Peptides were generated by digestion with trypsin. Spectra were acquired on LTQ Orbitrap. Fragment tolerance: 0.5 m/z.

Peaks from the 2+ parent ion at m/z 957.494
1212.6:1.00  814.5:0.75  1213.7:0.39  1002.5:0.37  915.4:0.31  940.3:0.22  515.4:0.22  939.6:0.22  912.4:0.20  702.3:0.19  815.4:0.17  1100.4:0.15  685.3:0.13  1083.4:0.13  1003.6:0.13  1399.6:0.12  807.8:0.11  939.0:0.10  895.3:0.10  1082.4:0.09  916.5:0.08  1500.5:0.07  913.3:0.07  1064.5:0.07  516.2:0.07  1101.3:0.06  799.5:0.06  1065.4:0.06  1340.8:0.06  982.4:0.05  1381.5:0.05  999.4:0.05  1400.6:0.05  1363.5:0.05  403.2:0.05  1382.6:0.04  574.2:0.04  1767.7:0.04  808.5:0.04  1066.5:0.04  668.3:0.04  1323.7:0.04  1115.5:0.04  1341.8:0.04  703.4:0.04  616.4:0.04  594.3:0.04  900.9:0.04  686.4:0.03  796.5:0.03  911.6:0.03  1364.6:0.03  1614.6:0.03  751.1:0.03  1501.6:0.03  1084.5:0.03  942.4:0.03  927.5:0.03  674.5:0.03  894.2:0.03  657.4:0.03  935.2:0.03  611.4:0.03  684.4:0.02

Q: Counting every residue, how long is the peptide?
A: It contains 17 residues.

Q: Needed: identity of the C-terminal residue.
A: Lysine, symbol K.

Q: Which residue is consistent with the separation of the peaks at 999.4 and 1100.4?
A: The gap equals 101.0 and corresponds to threonine (T), which has a residue mass of 101.0.

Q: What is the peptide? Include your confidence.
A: IWNC[+57.0215]QPISTPTTPTGIK [99%]

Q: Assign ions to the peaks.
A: y5+ (515.4); y6+ (616.4); y8+ (814.5); y9+ (915.4); y10+ (1002.5); y11+ (1115.5); y12+ (1212.6); y13+ (1340.8); y15+ (1614.6); y15++ (807.8); y16++ (900.9); b4+ (574.2); b5+ (702.3); b7+ (912.4); b8+ (999.4); b9+ (1100.4); b12+ (1399.6); b16+ (1767.7); y8-H2O+ (796.5); y13-NH3+ (1323.7); b5-NH3+ (685.3); b7-H2O+ (894.2); b7-NH3+ (895.3); b8-NH3+ (982.4); b9-H2O+ (1082.4); b9-NH3+ (1083.4); b5-NH3+ isotope (686.4); b5+ isotope (703.4); y8+ isotope (815.4); b7+ isotope (913.3); y9+ isotope (916.5); y10+ isotope (1003.6); b9-NH3+ isotope (1084.5); b9+ isotope (1101.3); y12+ isotope (1213.7); y13+ isotope (1341.8); b12+ isotope (1400.6)

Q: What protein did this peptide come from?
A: Sigma-like sequence protein 1, mitochondrial (SLS1, P42900), residues 157 to 173.

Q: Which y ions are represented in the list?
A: y5, y6, y8, y9, y10, y11, y12, y13, y15 and y16.

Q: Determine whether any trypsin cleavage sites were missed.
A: None present.